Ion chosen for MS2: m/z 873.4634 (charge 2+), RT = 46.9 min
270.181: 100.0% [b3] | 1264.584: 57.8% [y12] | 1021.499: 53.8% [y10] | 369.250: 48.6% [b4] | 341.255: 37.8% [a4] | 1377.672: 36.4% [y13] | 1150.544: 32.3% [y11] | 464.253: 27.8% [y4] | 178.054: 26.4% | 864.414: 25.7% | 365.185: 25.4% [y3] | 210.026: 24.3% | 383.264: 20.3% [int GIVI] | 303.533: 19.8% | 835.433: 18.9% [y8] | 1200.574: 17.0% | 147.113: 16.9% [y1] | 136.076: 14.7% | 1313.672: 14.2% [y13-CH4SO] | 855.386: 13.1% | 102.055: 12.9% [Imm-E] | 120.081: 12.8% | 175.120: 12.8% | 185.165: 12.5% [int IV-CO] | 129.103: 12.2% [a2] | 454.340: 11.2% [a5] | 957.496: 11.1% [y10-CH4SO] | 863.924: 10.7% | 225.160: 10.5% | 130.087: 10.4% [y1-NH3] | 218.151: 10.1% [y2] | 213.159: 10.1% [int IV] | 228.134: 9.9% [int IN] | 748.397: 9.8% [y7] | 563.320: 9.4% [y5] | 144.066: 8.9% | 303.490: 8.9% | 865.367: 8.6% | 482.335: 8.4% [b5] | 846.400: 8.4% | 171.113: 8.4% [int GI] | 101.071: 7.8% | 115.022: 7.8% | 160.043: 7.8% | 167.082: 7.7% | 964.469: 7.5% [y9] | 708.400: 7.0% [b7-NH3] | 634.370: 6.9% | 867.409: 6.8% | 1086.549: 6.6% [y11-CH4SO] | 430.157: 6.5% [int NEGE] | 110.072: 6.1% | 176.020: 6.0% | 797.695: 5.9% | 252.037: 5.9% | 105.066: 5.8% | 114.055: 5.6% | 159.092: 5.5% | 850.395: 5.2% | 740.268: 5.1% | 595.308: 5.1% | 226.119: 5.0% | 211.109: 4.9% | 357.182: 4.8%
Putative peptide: VGIVINEGESNAVVM[Oxidation]AK
Probability: 0.99
Modifications: oxidation on M15
Calculated monoisotopic mass: 1744.9029 Da
Share of listed intensity explained: 66%
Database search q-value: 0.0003
Observed mass: 1744.912 Da

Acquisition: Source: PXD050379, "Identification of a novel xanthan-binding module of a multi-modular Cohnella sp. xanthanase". The sample comes from Cohnella sp. Experimental condition: strain: 56 VKM B-36720; genome: JAZDQE000000000; material: culture supernatant (secretome); extract: in-gel tryptic digest. Protease used: trypsin. These are HCD spectra acquired on Q Exactive HF.